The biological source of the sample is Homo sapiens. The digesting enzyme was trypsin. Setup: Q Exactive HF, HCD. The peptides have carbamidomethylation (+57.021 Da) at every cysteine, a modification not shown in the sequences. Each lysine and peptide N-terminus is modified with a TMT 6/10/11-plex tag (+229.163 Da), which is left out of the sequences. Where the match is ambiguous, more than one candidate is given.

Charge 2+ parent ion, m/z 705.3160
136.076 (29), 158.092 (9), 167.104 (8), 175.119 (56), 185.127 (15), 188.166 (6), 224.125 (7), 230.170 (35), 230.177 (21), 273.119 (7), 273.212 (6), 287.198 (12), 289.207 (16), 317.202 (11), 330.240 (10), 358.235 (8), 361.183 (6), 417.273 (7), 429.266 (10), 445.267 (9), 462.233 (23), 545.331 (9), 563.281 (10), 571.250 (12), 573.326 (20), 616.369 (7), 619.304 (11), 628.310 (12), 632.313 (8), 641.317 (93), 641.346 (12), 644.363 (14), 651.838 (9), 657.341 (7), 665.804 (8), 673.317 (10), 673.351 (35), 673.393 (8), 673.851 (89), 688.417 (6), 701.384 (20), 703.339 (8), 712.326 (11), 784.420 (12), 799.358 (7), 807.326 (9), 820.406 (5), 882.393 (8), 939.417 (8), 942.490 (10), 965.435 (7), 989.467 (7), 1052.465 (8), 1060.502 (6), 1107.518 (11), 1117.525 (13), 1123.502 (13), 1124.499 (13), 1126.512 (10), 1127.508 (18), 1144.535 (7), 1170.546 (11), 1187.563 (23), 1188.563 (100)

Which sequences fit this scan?
SM[+15.9949]M[+15.9949]SSYTADR [secure]

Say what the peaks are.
[(136.076, "immonium Y"), (158.092, "y1-NH3"), (175.119, "y1"), (230.170, "intact tag"), (273.119, "y2-NH3"), (289.207, "a1"), (317.202, "b1"), (361.183, "y3"), (462.233, "y4"), (673.317, "parent-CH4SO 2+"), (712.326, "y6"), (799.358, "y7"), (882.393, "y8-CH4SO")]

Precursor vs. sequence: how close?
Theoretical m/z = 705.3156, thus error = +0.6 ppm.

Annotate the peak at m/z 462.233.
Identity of m/z 462.233: y4 - the last 4 residues (TADR), charge 1+.

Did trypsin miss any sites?
No, none.

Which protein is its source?
Protein SON (SON, P18583), residues 1113 to 1122.